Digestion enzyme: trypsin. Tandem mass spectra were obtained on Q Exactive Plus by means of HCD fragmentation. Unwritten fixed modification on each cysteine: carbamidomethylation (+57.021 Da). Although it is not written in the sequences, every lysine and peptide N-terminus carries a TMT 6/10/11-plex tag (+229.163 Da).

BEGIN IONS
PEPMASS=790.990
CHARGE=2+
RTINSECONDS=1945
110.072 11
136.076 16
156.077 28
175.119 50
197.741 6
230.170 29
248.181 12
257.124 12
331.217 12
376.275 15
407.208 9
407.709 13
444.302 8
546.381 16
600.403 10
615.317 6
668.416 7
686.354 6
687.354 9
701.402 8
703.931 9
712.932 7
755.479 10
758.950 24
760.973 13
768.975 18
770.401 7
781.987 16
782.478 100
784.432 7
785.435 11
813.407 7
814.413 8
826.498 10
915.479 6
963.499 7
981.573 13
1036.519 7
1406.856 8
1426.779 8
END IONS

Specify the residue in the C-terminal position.
Arginine (R)

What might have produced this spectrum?
TIRPEVPVTLAR
Estimated confidence: almost certain, 99%

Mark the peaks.
y1	175.119
cleaved tag	230.170
b1	331.217
b2	444.302
b3	600.403
b10^2+	668.416
b11^2+	703.931
y7	755.479
prec-H2O^2+	781.987
prec-NH3^2+	782.478
b5	826.498
y9	981.573
b11	1406.856

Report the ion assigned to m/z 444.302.
You are looking at b2 at m/z 444.302, which corresponds to the first 2 residues (TI), charge 1+.